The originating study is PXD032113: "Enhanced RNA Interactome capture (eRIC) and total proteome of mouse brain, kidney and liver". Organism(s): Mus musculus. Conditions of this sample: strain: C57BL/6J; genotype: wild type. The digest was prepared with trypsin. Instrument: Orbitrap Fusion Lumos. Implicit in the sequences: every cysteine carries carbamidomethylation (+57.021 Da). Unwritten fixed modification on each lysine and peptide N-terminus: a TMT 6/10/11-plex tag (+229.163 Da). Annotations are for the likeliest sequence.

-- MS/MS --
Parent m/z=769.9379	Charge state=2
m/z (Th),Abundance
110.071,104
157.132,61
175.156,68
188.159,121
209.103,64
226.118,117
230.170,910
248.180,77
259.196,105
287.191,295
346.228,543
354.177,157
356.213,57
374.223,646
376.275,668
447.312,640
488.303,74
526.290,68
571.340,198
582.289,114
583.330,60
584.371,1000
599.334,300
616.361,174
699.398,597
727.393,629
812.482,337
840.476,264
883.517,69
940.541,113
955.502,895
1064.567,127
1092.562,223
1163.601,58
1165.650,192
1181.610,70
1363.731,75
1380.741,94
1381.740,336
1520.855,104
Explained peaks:
imm(H): 110.07
int(HA): 209.10
int(PQ): 226.12
whole tag: 230.17
a1: 259.20
b1: 287.19
a2: 346.23
int(PQQ): 354.18
b2-H2O: 356.21
b2: 374.22
y1: 376.28
y2: 447.31
y7-NH3++: 526.29
a4: 571.34
int(PQQID): 582.29
y8++: 583.33
y3: 584.37
b4: 599.33
y4: 699.40
b5: 727.39
y5: 812.48
b6: 840.48
y6: 940.54
b7: 955.50
a8: 1064.57
b8: 1092.56
b9: 1163.60
y8: 1165.65
Candidates, best first:
1. GSPQQIDHAK - 0.99
Modifications: only the fixed ones
Formula: C61[13C]8H113N17[15N]2O20
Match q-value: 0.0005
Source protein: Far upstream element-binding protein 2 (Khsrp, Q3U0V1)
Taxon: Mus musculus
Residues the ladder does not order: P3-Q4